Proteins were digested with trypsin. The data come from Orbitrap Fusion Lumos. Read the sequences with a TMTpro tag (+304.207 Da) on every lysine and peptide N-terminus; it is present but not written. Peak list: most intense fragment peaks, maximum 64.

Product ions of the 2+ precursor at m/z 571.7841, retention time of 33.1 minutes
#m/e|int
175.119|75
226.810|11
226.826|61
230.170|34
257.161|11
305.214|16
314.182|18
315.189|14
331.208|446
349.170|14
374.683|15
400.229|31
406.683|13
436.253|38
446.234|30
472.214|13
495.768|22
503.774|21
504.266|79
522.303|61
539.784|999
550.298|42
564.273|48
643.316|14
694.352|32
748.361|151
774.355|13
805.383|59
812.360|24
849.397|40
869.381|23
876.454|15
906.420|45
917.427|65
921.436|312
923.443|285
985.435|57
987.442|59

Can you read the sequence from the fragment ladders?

The precursor, m/z 571.7841 with charge state 2+, has neutral mass 1141.554 Da.

The y-ion series, read from the C-terminus, with a start of 19.018 (water plus a proton):
y1 175.119: +156.101 = R
y? 331.208: +156.089 = tentatively R, or G + V, order unknown
y? 446.234: +115.026 = D
What remains between the final y ion and the whole peptide (MH+)? 696.33 = a gap, left open

b ladder, read from the N-terminal end, beginning with a proton (1.007):
b1 436.253: +435.246 = M with the terminal +304.21
b2 550.298: +114.045 = N
b4 812.360: +262.062 = tentatively D + M(+15.99), or M + M, order unknown
b5 869.381: +57.021 = G
The last b ion falls 255.17 short of MH+ minus water, which corresponds to tentatively R + V, order unknown

Between the cleavages of b 550.298 and y 446.234, by the precursor mass: 147.04 = M(+15.99)
Between the cleavages of b 869.381 and y 175.119, by the precursor mass: 99.07 = V

The assignment is MNM(ox)DGVR, and calculation gives its mass as 1141.554 Da.

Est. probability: 99%
Assignments:
175.119: y1
257.161: y2-NH3
305.214: tag ion
314.182: y3-NH3
331.208: y3
436.253: b1
446.234: y4
522.303: a2
539.784: precursor-CH4SO^2
550.298: b2
643.316: y6-CH4SO
748.361: b4-CH4SO
805.383: b5-CH4SO
812.360: b4
869.381: b5